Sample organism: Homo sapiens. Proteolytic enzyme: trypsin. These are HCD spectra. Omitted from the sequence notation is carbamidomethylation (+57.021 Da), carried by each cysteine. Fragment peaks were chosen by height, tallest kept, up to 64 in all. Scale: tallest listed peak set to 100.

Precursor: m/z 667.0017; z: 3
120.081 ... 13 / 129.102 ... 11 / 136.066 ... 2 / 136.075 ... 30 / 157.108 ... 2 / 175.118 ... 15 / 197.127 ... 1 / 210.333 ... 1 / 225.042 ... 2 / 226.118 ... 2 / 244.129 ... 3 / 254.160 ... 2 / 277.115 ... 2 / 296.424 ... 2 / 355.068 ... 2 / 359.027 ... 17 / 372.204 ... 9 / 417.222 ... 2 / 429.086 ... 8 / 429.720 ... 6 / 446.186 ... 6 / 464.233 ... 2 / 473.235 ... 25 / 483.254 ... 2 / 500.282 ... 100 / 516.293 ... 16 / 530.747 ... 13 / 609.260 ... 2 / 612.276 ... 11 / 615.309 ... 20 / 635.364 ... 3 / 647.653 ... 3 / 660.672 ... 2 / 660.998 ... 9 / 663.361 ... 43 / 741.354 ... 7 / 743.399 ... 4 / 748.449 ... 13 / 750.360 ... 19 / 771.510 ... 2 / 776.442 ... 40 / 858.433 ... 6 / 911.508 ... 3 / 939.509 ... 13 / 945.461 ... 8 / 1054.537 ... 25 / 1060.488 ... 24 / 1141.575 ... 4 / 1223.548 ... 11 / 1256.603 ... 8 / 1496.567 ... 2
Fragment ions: 175.118 y1 | 500.282 y4 | 615.309 y5 | 743.399 y6 | 372.204 y6++ | 858.433 y7 | 429.720 y7++ | 945.461 y8 | 473.235 y8++ | 1060.488 y9 | 530.747 y9++ | 1223.548 y10 | 612.276 y10++ | 254.160 b2 | 417.222 b3 | 516.293 b4 | 663.361 b5 | 776.442 b6 | 939.509 b7 | 1054.537 b8 | 1141.575 b9 | 1256.603 b10 | 750.360 b12++ | 157.108 y1-H2O | 483.254 y4-NH3 | 464.233 y8-H2O++ | 741.354 b12-H2O++ | 635.364 a5 | 748.449 a6 | 911.508 a7 | 660.998 prec-H2O+++ | 197.127 internal PV | 244.129 internal DK | 446.186 internal N(deam)SDK | 120.081 imm F | 136.075 imm Y
Assignment: RPYVFIYN(deam)SDKDPVER (0.99)
Modified residues: deamidation on N8; Formula: C91H135N23O28; Calculated mass: 1997.9847 Da; Intensity explained: 90%; Source protein: Kinesin-like protein KIF1B (KIF1B, O60333); Taxon: Homo sapiens; Stretches of unproven order: R1-P2, P13-E15